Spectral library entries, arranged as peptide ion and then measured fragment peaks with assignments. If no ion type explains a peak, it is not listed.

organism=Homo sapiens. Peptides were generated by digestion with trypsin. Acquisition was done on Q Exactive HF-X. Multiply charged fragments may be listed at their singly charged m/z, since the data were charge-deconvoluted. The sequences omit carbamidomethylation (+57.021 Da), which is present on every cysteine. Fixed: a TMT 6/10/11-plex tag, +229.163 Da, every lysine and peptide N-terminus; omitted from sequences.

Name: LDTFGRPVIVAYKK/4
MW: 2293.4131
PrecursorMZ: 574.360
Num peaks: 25
112.087 2 Imm-R-NH3
120.081 7 Imm-F
136.076 3 Imm-Y
230.170 17 intact tag
310.213 2 internal PVI
343.254 2 b1
376.276 6 y1
458.281 10 b2
559.329 4 b3
690.908 1 b11-H2O(2+)
706.398 3 b4
763.421 2 b5
891.525 5 a6
896.598 3 y3
902.495 4 b6-NH3
919.517 11 b6
967.635 8 y4
999.545 1 b7-NH3
1066.703 9 y5
1179.787 9 y6
1278.856 3 y7
1375.909 16 y8
1837.147 13 y12
1952.173 3 y13
2294.421 100 precursor
P(correct): 99%